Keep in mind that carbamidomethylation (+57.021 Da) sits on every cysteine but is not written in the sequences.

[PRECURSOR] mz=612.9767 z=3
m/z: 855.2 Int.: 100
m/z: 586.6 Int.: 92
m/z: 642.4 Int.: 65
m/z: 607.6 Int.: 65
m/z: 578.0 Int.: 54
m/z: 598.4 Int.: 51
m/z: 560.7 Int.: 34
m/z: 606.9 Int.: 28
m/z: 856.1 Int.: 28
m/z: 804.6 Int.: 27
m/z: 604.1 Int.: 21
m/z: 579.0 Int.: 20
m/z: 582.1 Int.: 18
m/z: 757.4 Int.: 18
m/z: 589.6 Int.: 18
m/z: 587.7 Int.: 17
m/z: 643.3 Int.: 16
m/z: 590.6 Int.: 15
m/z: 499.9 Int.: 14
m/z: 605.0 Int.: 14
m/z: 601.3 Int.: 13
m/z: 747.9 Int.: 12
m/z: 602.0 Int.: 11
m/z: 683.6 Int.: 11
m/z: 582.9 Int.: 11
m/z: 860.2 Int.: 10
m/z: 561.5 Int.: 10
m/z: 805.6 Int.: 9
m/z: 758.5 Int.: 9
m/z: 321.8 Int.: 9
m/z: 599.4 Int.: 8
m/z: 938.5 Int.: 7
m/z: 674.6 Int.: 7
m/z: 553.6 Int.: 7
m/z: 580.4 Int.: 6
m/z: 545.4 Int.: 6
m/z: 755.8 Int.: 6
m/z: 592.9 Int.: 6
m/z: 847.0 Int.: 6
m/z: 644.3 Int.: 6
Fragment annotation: y15++ (855.2); y6 (642.4); b10++ (598.4); y14++ (804.6); y7 (757.4); y6 isotope (643.3); b5 (601.3); y13++ (747.9); y12++ (683.6); y7 isotope (758.5); y6++ (321.8); y10++ (553.6); y5 (545.4)
Leading candidate: KTIEEMYGKDPAEAVR - 99%
Formula: C79H129N21O27S; Monoisotopic mass: 1835.9087 Da; Cleavages seen: 9 of 15; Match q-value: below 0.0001; Protein: Triosephosphate isomerase (tpiA, A0AAC9QR18); Location: 190-205; Organism: Eubacterium limosum; Measured neutral mass: 1835.908 Da; Residues the ladder does not order: Y7-K9, A12-R16

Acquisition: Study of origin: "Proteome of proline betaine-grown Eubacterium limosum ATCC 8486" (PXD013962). Sample source (organism): Eubacterium limosum. Conditions of this sample: strain: ATCC 8486; material: cells; medium: defined medium with 50 mM proline betaine; treatment: growth substrate proline betaine. Proteins were digested with trypsin. Run on Orbitrap Fusion. Fragment m/z values are accurate only to about 0.5.